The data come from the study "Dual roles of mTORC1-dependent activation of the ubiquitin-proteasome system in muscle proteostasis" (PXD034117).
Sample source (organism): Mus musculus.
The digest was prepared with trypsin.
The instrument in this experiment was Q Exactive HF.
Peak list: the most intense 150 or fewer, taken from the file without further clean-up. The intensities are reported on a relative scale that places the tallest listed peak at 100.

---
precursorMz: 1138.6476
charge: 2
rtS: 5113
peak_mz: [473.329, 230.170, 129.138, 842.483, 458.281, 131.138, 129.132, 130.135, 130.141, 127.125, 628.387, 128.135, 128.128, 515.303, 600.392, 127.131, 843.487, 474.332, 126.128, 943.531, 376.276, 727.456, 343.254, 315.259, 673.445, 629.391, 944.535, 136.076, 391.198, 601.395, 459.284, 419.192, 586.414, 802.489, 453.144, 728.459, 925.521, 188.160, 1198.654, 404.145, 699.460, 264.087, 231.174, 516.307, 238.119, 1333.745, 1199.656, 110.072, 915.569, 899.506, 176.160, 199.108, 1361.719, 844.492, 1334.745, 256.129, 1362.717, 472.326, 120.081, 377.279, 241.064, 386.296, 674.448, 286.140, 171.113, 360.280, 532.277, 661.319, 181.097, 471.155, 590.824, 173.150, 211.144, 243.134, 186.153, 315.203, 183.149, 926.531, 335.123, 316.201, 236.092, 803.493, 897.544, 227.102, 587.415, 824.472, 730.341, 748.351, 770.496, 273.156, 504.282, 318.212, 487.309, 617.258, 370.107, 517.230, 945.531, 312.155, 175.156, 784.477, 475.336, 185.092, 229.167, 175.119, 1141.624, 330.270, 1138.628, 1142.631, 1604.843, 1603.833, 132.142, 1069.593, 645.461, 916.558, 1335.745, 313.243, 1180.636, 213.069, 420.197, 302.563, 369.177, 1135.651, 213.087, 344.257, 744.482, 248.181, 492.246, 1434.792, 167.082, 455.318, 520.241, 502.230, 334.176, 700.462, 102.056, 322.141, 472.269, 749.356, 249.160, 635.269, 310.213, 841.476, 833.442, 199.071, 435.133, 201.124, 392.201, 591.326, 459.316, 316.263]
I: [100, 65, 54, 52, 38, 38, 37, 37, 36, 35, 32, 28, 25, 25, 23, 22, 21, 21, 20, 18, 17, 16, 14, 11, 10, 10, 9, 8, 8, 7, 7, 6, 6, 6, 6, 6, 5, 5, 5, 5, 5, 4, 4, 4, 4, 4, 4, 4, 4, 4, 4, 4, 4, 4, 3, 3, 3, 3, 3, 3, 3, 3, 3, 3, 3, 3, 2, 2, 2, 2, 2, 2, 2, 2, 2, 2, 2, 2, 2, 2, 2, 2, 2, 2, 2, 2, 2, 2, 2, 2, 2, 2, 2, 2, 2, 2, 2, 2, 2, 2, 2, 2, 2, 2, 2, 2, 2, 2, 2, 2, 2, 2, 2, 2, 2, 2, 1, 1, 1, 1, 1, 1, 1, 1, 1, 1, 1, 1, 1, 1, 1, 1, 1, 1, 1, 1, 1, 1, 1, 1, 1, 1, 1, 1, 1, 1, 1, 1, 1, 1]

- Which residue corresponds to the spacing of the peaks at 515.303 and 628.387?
  Gap 113.084: leucine or isoleucine (L/I), residue mass 113.084.

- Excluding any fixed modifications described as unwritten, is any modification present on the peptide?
  Yes, the peptide has a TMT 6/10/11-plex tag on the N-terminus and a TMT 6/10/11-plex tag on K17.

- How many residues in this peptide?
  17 residues.

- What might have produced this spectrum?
  [+229.1629]-LDGLVDTPTGYIESLPK[+229.1629] [0.99]

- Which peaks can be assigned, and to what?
  102.056: immonium E, 126.128: tag reporter, 127.125: tag reporter, 127.131: tag reporter, 128.128: tag reporter, 128.135: tag reporter, 129.132: tag reporter, 129.138: tag reporter, 130.135: tag reporter, 130.141: tag reporter, 131.138: tag reporter, 132.142: tag reporter+i, 136.076: immonium Y, 171.113: GL internal, 181.097: TP-H2O internal, 183.149: LP-CO internal, 199.108: TP internal, 201.124: SL internal, 211.144: LP internal, 230.170: intact tag, 231.174: intact tag+i, 238.119: PTG-H2O internal, 243.134: IE internal, 256.129: PTG internal, 286.140: DGL internal, 315.259: a1, 316.263: a1+i, 322.141: TGY internal, 334.176: GYI internal, 343.254: b1, 344.257: b1+i, 376.276: y1, 377.279: y1+i, 419.192: PTGY internal, 420.197: PTGY internal+i, 455.318: y2-H2O, 458.281: b2, 459.284: b2+i, 473.329: y2, 474.332: y2+i, 475.336: y2+2i, 487.309: a3, 515.303: b3, 516.307: b3+i, 532.277: PTGYI internal, 586.414: y3, 587.415: y3+i, 600.392: a4, 601.395: a4+i, 628.387: b4, 629.391: b4+i, 661.319: PTGYIE internal, 673.445: y4, 674.448: y4+i, 699.460: a5, 700.462: a5+i, 727.456: b5, 728.459: b5+i, 784.477: y5-H2O, 802.489: y5, 803.493: y5+i, 824.472: b6-H2O, 842.483: b6, 843.487: b6+i, 844.492: b6+2i, 915.569: y6, 925.521: b7-H2O, 926.531: b7-H2O+i, 943.531: b7, 944.535: b7+i, 945.531: b7+2i, 1135.651: y8, 1141.624: b9, 1142.631: b9+i, 1180.636: b10-H2O, 1198.654: b10, 1199.656: b10+i, 1361.719: b11, 1362.717: b11+i, 1434.792: y11, 1603.833: b13, 1604.843: b13+i

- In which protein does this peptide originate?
  Nucleosome assembly protein 1-like 1 (Nap1l1, P28656), residues 56 to 72.

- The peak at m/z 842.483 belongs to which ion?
  The peak at m/z 842.483 belongs to b6, i.e. the first 6 residues (LDGLVD), charge 1+.

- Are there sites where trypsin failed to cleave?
  Zero missed sites.